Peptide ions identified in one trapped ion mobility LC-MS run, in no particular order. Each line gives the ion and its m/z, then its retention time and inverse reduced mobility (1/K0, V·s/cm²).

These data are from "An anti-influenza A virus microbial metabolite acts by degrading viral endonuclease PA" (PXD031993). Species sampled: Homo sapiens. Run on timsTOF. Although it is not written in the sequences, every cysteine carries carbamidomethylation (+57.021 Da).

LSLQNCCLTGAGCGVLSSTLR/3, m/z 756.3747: 63.9 min, 1/K0 1.009
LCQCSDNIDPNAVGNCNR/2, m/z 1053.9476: 24.6 min, 1/K0 1.171
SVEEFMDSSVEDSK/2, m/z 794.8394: 41.4 min, 1/K0 1.036
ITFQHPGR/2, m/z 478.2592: 14.4 min, 1/K0 0.813
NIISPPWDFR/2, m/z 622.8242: 70.5 min, 1/K0 0.905
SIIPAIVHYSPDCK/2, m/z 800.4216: 51.9 min, 1/K0 1.113
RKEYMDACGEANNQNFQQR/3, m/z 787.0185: 14.5 min, 1/K0 0.906
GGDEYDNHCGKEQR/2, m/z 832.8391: 6.6 min, 1/K0 1.012
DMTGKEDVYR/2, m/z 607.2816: 13.2 min, 1/K0 0.928
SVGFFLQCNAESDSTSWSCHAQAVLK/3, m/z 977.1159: 67.0 min, 1/K0 1.049
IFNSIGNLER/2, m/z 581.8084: 43.8 min, 1/K0 0.901
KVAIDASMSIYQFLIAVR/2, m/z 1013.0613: 86.3 min, 1/K0 1.196
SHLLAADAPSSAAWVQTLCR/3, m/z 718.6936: 59.5 min, 1/K0 0.911
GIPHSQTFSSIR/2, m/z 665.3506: 25.2 min, 1/K0 0.981
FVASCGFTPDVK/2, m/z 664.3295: 41.1 min, 1/K0 0.959
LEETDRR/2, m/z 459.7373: 6.6 min, 1/K0 0.817
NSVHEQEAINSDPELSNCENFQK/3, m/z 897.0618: 30.5 min, 1/K0 0.981
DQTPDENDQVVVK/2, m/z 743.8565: 19.5 min, 1/K0 1.009
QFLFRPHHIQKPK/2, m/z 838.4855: 15.3 min, 1/K0 1.112
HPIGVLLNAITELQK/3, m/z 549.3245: 79.6 min, 1/K0 0.859
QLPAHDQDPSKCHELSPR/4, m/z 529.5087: 11.5 min, 1/K0 0.869